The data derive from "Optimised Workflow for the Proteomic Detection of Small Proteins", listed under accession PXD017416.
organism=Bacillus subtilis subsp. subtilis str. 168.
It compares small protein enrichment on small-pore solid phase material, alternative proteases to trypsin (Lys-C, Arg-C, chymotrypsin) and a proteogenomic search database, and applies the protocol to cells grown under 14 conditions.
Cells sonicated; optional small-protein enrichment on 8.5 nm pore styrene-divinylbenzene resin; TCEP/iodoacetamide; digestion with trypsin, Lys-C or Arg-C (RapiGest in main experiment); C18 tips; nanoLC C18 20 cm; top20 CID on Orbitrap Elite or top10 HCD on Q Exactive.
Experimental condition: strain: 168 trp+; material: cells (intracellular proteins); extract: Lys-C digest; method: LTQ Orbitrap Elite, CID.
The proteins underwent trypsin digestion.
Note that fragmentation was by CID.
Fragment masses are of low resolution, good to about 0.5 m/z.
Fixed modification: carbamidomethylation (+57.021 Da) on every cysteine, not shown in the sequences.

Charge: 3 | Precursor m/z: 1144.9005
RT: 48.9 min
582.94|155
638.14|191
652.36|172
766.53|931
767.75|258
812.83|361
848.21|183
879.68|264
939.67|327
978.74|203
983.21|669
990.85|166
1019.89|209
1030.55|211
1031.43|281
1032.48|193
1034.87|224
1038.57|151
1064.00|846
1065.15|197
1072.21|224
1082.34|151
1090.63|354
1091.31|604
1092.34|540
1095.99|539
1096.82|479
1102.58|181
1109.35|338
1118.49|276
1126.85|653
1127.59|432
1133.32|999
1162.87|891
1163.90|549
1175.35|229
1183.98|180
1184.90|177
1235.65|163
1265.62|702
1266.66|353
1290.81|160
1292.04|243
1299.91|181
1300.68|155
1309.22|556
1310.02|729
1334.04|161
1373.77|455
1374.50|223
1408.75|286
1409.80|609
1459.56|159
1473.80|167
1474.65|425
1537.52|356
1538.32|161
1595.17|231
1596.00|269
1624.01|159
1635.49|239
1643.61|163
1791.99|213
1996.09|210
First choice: QDNEEAESYWSERLAGFEQ(+0.98)PSVLPGRLPVK
Match confidence: tentative
Alternative assignments: QDNEEAESYWSER(+0.98)LAGFEQPSVLPGRLPVK (speculative)
The fragments leave the site open.
What each peak is under the best match:
* 766.53 = y7
* 879.68 = y8
* 978.74 = y9
* 1162.87 = y11
* 983.21 = y18^2+
* 1091.31 = y20^2+
* 1265.62 = y22^2+
* 1309.22 = y23^2+
* 1373.77 = y24^2+
* 1473.80 = y26^2+
* 1595.17 = y28^2+
* 1064.00 = y28^3+
* 1102.58 = y29^3+
* 1334.04 = b23^2+
* 652.36 = y6-17
* 1791.99 = y17-17
* 1082.34 = y20-18^2+
* 812.83 = y15^2+ or b13^2+
* 1038.57 = y19-18^2+ or a9
* 1175.35 = y21-18^2+ or b20-18^2+
* 1643.61 = b29^2+ or y29-18^2+
* 1163.90 = y11 iso1